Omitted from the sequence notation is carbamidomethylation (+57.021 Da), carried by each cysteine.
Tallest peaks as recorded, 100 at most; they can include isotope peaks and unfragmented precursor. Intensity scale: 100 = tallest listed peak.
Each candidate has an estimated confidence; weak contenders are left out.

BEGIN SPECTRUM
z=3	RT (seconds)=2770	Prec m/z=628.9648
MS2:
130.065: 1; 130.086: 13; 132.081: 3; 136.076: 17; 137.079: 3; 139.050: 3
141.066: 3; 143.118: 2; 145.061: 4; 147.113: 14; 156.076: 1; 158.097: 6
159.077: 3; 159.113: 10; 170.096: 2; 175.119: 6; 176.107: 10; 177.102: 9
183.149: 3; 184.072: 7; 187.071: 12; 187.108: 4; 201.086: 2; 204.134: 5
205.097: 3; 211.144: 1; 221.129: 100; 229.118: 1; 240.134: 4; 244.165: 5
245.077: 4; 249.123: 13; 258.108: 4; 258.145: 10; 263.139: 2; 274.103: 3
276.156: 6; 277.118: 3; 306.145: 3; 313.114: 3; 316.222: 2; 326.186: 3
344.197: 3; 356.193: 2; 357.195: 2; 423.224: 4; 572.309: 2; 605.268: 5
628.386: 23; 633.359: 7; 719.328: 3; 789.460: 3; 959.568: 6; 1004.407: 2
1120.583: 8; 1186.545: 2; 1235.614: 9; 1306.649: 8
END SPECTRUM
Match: not identified
Measured neutral mass: 1883.873 Da

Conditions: Sample from Equus caballus. Sample conditions: material: synovial fluid; health: osteochondrosis; extract: ProteoMiner low-abundance protein enrichment, on-bead tryptic digest. Protein cleavage by trypsin. Instrument = Q Exactive.